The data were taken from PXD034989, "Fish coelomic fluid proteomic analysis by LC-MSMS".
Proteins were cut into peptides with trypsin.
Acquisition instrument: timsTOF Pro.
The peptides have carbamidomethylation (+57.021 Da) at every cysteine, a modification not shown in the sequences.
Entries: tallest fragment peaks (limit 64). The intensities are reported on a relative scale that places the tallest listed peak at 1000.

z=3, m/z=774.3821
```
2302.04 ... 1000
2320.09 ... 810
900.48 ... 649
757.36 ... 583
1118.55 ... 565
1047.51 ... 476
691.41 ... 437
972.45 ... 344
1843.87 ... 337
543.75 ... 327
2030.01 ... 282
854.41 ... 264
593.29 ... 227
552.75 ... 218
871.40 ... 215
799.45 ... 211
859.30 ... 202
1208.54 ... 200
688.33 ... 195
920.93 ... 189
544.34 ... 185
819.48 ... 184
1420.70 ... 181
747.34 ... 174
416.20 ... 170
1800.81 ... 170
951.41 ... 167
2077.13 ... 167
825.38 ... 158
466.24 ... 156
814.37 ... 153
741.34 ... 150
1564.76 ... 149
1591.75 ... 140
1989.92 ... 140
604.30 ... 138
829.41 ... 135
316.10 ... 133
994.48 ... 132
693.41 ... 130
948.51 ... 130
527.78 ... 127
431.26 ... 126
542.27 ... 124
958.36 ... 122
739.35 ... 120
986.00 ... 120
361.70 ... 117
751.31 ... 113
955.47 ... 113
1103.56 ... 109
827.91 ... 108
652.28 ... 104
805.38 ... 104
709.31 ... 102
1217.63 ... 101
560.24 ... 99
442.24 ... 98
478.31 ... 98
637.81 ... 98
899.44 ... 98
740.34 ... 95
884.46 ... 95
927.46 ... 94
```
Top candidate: YQHLTNPYSVAM[Oxidation]TSYALAFK [99%]
Molecular formula: C107H157N25O31S
Calculated monoisotopic mass: 2320.1198 Da
Backbone bonds with an ion: 11 of 19
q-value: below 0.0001
Measured neutral mass: 2320.124 Da
Residues whose order the peaks leave open: Y1-Q2, H3-L4, T5-N6, Y8-S9, Y15-A16, L17-K20
Ions assigned:
```
2302.04 ... 1000 [n/a]
2320.09 ... 810 [n/a]
900.48 ... 649 [y8]
757.36 ... 583 [b6]
1118.55 ... 565 [y10]
1047.51 ... 476 [y9]
691.41 ... 437 [n/a]
972.45 ... 344 [n/a]
1843.87 ... 337 [b16]
543.75 ... 327 [b9-H2O(2+)]
2030.01 ... 282 [y18]
854.41 ... 264 [b7]
593.29 ... 227 [b10-H2O(2+)]
552.75 ... 218 [b9(2+)]
871.40 ... 215 [n/a]
799.45 ... 211 [y7]
859.30 ... 202 [n/a]
1208.54 ... 200 [n/a]
688.33 ... 195 [n/a]
920.93 ... 189 [n/a]
544.34 ... 185 [n/a]
819.48 ... 184 [n/a]
1420.70 ... 181 [n/a]
747.34 ... 174 [n/a]
416.20 ... 170 [n/a]
1800.81 ... 170 [n/a]
951.41 ... 167 [n/a]
2077.13 ... 167 [n/a]
825.38 ... 158 [n/a]
466.24 ... 156 [n/a]
814.37 ... 153 [n/a]
741.34 ... 150 [n/a]
1564.76 ... 149 [y14]
1591.75 ... 140 [b14-H2O]
1989.92 ... 140 [n/a]
604.30 ... 138 [n/a]
829.41 ... 135 [n/a]
316.10 ... 133 [n/a]
994.48 ... 132 [n/a]
693.41 ... 130 [n/a]
948.51 ... 130 [n/a]
527.78 ... 127 [n/a]
431.26 ... 126 [n/a]
542.27 ... 124 [b4]
958.36 ... 122 [n/a]
739.35 ... 120 [b6-H2O]
986.00 ... 120 [n/a]
361.70 ... 117 [n/a]
751.31 ... 113 [n/a]
955.47 ... 113 [n/a]
1103.56 ... 109 [n/a]
827.91 ... 108 [n/a]
652.28 ... 104 [n/a]
805.38 ... 104 [b14(2+)]
709.31 ... 102 [n/a]
1217.63 ... 101 [y11]
560.24 ... 99 [n/a]
442.24 ... 98 [y8-NH3(2+)]
478.31 ... 98 [y4]
637.81 ... 98 [b11(2+)]
899.44 ... 98 [n/a]
740.34 ... 95 [b6-NH3]
884.46 ... 95 [n/a]
927.46 ... 94 [n/a]
```